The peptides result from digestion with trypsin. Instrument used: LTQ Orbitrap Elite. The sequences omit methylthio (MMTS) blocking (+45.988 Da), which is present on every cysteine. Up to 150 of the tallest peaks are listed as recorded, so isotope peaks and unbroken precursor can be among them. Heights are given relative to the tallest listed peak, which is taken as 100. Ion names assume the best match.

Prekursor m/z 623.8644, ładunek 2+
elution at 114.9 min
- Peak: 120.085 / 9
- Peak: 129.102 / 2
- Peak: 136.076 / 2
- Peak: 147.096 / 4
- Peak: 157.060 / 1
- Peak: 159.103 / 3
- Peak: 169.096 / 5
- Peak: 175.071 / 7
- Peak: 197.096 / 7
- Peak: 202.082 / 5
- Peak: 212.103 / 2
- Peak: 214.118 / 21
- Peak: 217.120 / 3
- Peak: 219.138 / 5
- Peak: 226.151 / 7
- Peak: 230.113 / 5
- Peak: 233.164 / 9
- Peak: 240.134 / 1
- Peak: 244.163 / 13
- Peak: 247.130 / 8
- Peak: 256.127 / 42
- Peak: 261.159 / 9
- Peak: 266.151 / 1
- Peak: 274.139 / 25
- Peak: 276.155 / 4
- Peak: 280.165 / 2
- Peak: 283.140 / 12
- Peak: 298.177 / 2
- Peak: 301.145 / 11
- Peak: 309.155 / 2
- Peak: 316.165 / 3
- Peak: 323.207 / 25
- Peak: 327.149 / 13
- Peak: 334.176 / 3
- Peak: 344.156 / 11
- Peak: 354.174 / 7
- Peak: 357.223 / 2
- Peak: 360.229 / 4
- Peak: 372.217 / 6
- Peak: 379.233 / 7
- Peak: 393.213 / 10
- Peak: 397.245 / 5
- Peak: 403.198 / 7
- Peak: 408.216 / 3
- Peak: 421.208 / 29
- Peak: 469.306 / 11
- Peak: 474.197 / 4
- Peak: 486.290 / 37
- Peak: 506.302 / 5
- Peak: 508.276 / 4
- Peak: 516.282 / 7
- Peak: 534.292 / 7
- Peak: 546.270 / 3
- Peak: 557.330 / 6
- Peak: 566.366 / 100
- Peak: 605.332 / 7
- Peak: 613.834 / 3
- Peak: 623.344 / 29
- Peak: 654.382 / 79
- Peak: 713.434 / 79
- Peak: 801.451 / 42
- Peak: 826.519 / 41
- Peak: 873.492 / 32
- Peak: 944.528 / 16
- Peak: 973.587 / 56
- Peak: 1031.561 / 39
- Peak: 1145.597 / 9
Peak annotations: 566.37 y5, 713.43 y6, 973.59 y8, 256.13 b3-H2O, 826.52 y7, 421.21 b4, 323.21 internal PPK, 274.14 b3, 244.16 y2, 393.21 a4, 233.16 internal FI-CO, 261.16 internal FI, 534.29 b5, 175.07 b2, 516.28 b5-H2O, 403.20 b4-H2O, 360.23 internal VFI, 334.18 internal SVF, 316.17 internal SVF-H2O, 357.22 y6++, 129.10 y1-H2O, 157.06 b2-H2O
Ranked matches:
1. SSVFIFPPKPK: 99%
Mods: none; Formula: C62H95N13O14; Calculated mass: 1245.7121 Da; Error: +1.7 ppm; Precursor neutral mass: 1245.714 Da; Cleavage: one end was not made by the enzyme; Order taken from the database: P7-K9, P10-K11